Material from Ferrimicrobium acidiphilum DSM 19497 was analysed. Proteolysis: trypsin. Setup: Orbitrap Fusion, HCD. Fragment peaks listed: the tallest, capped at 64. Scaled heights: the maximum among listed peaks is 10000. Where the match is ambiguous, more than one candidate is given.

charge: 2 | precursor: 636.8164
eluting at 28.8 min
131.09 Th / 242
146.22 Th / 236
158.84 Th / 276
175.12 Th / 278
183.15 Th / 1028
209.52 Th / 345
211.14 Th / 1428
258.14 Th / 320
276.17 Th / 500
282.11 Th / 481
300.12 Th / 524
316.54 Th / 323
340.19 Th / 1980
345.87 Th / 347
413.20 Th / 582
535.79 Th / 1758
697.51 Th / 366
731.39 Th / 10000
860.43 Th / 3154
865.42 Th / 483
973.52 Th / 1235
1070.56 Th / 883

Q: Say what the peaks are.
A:
* 731.39 = y6
* 860.43 = y7
* 340.19 = int PLE
* 535.79 = y9^2+
* 211.14 = int PL
* 973.52 = y8
* 183.15 = int PL-CO
* 1070.56 = y9
* 413.20 = b4
* 300.12 = b3
* 276.17 = y2
* 282.11 = b3-H2O
* 175.12 = y1

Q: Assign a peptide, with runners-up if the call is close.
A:
#1 DSPLEPQMVTR, 0.99

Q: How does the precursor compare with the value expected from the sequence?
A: A theoretical m/z of 636.8163 puts the error at +0.2 ppm.